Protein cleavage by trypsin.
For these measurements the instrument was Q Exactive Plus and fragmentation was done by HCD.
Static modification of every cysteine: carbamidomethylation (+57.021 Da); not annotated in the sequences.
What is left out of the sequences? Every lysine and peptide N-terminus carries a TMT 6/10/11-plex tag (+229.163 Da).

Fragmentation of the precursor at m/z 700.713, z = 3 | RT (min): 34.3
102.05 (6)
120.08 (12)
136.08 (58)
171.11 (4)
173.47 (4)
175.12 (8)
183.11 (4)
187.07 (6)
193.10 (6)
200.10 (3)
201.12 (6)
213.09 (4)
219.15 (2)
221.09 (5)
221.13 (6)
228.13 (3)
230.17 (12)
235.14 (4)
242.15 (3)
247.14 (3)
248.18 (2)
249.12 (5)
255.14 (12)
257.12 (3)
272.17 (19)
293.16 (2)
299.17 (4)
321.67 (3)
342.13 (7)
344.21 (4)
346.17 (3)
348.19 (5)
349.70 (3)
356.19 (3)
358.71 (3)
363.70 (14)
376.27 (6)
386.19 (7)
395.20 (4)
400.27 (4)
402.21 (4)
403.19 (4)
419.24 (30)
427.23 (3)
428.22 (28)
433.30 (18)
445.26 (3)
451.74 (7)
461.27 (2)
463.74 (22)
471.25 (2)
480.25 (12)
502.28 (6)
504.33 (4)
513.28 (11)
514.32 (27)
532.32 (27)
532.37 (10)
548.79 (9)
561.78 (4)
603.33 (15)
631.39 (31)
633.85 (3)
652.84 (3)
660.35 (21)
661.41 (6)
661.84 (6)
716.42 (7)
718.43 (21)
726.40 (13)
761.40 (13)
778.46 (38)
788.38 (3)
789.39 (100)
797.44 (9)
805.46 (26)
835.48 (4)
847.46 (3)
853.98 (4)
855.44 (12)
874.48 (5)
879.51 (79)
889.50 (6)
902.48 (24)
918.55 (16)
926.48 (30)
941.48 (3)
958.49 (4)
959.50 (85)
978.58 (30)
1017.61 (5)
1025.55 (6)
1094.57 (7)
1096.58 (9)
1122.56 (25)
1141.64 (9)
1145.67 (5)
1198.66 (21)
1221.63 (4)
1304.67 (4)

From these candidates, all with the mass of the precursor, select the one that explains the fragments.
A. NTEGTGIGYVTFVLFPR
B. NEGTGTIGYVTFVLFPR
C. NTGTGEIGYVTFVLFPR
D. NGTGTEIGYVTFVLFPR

Option: C; peptide: NTGTGEIGYVTFVLFPR.

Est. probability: 0.99
Ions assigned:
ion	m/z
imm(E)	102.05
imm(F)	120.08
imm(Y)	136.08
int(IG)	171.11
y1	175.12
int(VT-H2O)	183.11
int(GE)	187.07
int(GY-CO)	193.10
int(VT)	201.12
int(FV-CO)	219.15
int(GY)	221.09
int(TF-CO)	221.13
intact tag	230.17
int(FV)	247.14
int(TF)	249.12
y2-NH3	255.14
y2	272.17
b1	344.21
int(VTF)	348.19
y3-NH3	402.21
y3	419.24
b2	445.26
int(TFVL)	461.27
b3	502.28
y4	532.32
b4	603.33
y5	631.39
b5	660.35
a6	761.40
y6	778.46
b6	789.39
a7	874.48
y7	879.51
b7	902.48
b8-H2O	941.48
b8	959.50
y8	978.58
a9	1094.57
b9	1122.56
y9	1141.64
y10	1198.66
b10	1221.63
b11-H2O	1304.67